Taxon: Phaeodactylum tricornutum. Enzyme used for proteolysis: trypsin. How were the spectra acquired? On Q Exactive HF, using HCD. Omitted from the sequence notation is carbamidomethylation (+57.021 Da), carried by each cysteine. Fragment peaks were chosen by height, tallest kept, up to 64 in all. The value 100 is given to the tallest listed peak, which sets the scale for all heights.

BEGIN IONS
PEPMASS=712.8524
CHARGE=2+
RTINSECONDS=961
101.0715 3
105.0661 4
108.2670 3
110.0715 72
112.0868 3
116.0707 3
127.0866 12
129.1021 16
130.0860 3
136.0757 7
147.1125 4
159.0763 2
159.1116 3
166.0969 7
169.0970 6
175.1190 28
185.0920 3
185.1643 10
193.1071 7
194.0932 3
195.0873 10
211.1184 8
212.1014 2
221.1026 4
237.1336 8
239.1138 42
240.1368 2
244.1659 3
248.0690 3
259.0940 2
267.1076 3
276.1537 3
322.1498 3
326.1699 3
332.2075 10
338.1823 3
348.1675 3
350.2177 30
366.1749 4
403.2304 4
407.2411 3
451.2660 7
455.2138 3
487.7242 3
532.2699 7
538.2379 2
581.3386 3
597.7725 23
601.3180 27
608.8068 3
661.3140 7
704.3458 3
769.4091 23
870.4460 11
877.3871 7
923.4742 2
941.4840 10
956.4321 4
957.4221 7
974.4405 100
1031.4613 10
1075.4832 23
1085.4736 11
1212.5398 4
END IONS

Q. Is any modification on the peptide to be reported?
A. No, none to report.

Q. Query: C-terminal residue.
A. The residue is arginine (R).

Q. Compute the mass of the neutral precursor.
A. From (m/z − 1.00728) × 2 we get 1423.690 Da.

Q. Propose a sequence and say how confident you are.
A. LVHTPSEEEVER
ID confidence: confident

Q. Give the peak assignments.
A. imm H (110.0715); imm R-NH3 (112.0868); y1 (175.1190); int PS (185.0920); a2 (185.1643); int HT-CO (211.1184); int HT-H2O (221.1026); int VH (237.1336); int HT (239.1138); int EE (259.0940); b3-H2O (332.2075); int VHT (338.1823); b3 (350.2177); y3 (403.2304); b4 (451.2660); y8²⁺ (487.7242); y4 (532.2699); y10-H2O²⁺ (597.7725); y5 (661.3140); prec-NH3²⁺ (704.3458); y7 (877.3871); y8-H2O (956.4321); y8-NH3 (957.4221); y8 (974.4405); y9 (1075.4832); y10 (1212.5398)